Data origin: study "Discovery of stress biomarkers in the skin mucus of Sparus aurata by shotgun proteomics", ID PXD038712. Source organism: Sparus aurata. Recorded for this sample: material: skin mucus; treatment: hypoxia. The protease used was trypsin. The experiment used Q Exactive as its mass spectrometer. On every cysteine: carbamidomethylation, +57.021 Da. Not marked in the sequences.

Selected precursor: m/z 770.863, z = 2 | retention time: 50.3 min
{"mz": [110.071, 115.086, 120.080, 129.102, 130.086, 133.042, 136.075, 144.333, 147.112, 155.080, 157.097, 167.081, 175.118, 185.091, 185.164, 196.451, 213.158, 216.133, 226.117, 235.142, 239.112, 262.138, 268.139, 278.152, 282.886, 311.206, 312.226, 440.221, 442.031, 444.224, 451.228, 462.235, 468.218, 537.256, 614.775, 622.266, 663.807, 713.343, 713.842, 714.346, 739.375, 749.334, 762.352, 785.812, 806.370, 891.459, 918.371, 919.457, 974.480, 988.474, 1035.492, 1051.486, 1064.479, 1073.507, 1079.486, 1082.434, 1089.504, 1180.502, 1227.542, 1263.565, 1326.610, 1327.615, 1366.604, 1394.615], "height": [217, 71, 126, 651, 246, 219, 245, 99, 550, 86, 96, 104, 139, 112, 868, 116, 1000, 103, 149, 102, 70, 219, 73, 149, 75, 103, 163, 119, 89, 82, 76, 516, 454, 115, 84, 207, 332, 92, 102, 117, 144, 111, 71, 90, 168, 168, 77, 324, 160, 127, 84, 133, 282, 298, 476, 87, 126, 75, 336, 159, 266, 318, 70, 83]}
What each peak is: 147.112 [y1+ +K], 278.152 [y2+ +M], 462.235 [y4+ +PS], 622.266 [y5+ +C], 1073.507 [y10+], 537.256 [y10++], 268.139 [b2+ +(-17.03)-QR], 468.218 [b4+ +AE], 806.370 [b8+], 919.457 [b9+ +I], 1079.486 [b10+ +C], 1263.565 [b12+ +PS], 1394.615 [b13+ +M], 129.102 [y1-H2O+], 130.086 [y1-NH3+], 444.224 [y4-H2O+], 451.228 [b9-H2O++], 440.221 [a4+], 891.459 [a9+], 1051.486 [a10+], 762.352 [precursor-NH3++], 133.042 [imm(C(cam))]
Best match: (-17.03)-QRAEPPGSICPSMK
Confidence in the match: firm
Modifications: cyclisation to pyroglutamate on the N-terminus | Formula: C64H105N19O21S2 | Share of listed intensity explained: 42% | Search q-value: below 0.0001 | Order not fixed by the main ion series: Q1-R2, A3-E4, P5-S8, P11-S12
Probably co-isolated: IVVYSLDRSDEDK (2+, m/z 769.89): 213.158 [b2+], 262.138 [y2+], 312.226 [b3+], 749.334 [y6+], 1064.479 [y9+], 1227.542 [y10+], 1326.610 [y11+]